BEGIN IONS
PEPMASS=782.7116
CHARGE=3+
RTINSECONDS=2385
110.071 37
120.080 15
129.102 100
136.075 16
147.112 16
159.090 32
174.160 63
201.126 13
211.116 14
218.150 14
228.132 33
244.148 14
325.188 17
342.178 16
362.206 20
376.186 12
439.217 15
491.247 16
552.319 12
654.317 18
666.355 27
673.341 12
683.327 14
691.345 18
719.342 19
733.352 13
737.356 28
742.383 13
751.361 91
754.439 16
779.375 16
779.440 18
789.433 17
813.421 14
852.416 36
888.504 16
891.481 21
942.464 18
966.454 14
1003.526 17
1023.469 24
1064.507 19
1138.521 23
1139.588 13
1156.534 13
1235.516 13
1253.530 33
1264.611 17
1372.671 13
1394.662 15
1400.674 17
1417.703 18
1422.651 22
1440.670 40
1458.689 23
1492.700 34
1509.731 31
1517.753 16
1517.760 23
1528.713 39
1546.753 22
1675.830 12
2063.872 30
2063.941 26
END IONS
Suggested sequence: VQNPLNLASGVDN(+0.98)GNTPYETNK (prob. 0.98)
Elemental formula: C99H156N28O38
Monoisotopic mass: 2345.1135 Da
Error: -0.2 ppm
Bond coverage: 15 of 21
Residues whose order the peaks leave open: V1-Q2, P4-L5, A8-V11, T20-N21
Assigned peaks: 147.11 [y1]; 362.21 [y3]; 491.25 [y4]; 654.32 [y5]; 751.36 [y6]; 376.19 [y6^2]; 852.42 [y7]; 966.45 [y8]; 1023.47 [y9]; 1138.52 [y10]; 1253.53 [y11]; 228.13 [b2]; 342.18 [b3]; 552.32 [b5]; 666.36 [b6]; 779.44 [b7]; 129.10 [y1-H2O]; 733.35 [y6-H2O]; 1235.52 [y11-H2O]; 325.19 [internal NPL]; 136.08 [imm. Y]

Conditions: Cleavage enzyme: trypsin.